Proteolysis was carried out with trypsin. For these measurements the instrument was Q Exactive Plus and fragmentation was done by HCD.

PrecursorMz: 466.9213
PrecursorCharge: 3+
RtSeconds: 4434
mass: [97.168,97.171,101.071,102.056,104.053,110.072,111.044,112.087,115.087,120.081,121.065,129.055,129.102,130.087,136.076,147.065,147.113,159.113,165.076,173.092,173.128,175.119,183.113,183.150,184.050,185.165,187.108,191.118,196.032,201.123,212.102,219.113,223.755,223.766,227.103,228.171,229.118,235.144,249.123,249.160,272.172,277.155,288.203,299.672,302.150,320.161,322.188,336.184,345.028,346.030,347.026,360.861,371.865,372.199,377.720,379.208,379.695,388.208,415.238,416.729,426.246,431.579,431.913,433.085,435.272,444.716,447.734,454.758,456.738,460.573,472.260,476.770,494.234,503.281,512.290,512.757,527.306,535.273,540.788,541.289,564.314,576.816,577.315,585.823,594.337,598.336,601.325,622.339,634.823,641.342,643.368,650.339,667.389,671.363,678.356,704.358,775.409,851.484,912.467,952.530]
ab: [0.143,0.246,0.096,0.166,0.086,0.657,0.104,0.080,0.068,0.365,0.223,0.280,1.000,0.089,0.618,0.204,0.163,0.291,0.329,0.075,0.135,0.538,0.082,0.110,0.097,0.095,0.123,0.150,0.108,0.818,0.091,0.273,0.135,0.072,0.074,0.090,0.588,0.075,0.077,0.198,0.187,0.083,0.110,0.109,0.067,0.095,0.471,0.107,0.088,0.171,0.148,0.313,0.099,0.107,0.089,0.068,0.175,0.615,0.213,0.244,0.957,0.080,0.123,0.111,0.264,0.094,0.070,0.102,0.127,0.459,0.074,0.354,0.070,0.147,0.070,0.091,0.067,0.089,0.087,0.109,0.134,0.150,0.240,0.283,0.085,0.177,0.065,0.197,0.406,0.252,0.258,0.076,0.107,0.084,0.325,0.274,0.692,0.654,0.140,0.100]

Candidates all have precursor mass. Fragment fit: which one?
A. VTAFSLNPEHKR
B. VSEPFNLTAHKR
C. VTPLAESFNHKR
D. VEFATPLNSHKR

VEFATPLNSHKR (D).

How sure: 0.99
Annotated peaks:
- Imm-E, 102.056
- Imm-H, 110.072
- Imm-R-NH3, 112.087
- Imm-F, 120.081
- y1, 175.119
- a2, 201.123
- b2, 229.118
- int. FAT-H2O, 302.150
- int. FAT, 320.161
- y6^2, 377.720
- y7^2, 426.246
- y8^2, 476.770
- y9-H2O^2, 503.281
- y9^2, 512.290
- y4, 527.306
- y10-H2O^2, 576.816
- y10-NH3^2, 577.315
- y10^2, 585.823
- y5, 641.342
- y11^2, 650.339
- y7, 851.484
- y8, 952.530
Likely also present: KDLQHPNEFLR [z=3] - y2 288.203, y3 435.272, y4 564.314, y5 678.356, y6 775.409, y7 912.467